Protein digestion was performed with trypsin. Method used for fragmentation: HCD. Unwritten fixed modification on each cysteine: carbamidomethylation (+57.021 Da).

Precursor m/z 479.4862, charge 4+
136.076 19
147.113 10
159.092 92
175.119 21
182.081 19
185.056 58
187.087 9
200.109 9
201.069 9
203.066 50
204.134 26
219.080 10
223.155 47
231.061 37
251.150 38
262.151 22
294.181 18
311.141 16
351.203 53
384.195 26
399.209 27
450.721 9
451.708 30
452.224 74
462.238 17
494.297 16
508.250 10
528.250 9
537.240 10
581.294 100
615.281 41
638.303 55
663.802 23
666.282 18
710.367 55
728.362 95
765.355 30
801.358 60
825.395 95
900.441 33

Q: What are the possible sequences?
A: HLGNDEVHIVWSEHSR, very strong, 99%

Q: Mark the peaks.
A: y1 175.12, y2 262.15, y3 399.21, y3 2+ 200.11, y4 528.25, y5 615.28, y6 801.36, y7 900.44, y7 2+ 450.72, y9 3+ 384.20, b2 251.15, b5 537.24, b6 666.28, b7 765.36, b8 2+ 451.71, b9 2+ 508.25, a2 223.16, immonium W 159.09

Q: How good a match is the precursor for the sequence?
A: Theory gives m/z 479.4856; the error is then +1.3 ppm.

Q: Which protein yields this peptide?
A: Ral GTPase-activating protein subunit alpha-2 (RALGAPA2, Q2PPJ7), residues 1739 to 1754.

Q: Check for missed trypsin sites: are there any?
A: Count: 0.